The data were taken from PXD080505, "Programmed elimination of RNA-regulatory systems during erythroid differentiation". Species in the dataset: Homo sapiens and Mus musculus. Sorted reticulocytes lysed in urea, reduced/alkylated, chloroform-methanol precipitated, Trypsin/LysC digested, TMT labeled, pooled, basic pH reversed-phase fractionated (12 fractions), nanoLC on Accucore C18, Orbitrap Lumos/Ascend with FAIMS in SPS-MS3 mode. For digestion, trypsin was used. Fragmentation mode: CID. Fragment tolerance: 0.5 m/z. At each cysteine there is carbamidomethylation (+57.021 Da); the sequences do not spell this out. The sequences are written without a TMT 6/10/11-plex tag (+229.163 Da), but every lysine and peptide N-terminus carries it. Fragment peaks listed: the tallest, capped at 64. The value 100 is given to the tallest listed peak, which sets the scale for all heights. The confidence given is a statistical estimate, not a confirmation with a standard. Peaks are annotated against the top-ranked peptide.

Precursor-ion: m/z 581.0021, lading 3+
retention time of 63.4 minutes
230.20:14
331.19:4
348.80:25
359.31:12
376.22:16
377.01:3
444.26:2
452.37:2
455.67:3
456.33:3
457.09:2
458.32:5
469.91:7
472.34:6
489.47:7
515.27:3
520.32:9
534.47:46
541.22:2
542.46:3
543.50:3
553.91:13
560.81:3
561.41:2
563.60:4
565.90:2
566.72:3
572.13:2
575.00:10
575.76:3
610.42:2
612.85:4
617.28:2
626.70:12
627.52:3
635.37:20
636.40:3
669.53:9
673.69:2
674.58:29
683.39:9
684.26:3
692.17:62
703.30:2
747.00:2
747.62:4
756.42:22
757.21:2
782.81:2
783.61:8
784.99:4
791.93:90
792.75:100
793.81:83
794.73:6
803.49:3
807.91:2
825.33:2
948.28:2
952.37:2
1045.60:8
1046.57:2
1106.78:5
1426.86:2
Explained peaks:
| m/z | ion |
|---|---|
| 692.17 | y10²⁺ |
| 534.47 | b7²⁺ |
| 674.58 | y4 |
| 635.37 | b3 or y9²⁺ |
| 376.22 | y1 |
| 553.91 | y8²⁺ or b8-H2O²⁺ |
| 626.70 | y9-H2O²⁺ or b9²⁺ |
| 359.31 | b1 |
| 575.00 | precursor-H2O³⁺ |
| 683.39 | b10²⁺ |
| 489.47 | y2 |
| 469.91 | y6²⁺ |
| 472.34 | b2 |
| 1106.78 | y8 |
| 331.19 | a1 |
| 803.49 | b5 |
Possible sequences:
- ELYPALEGQLK, carrying a sodium ion in place of a proton (+21.982 Da) at an undetermined site: probable
Source protein: UDP-glucose:glycoprotein glucosyltransferase 1 (Uggt1, Q6P5E4)
Protein's organism: Mus musculus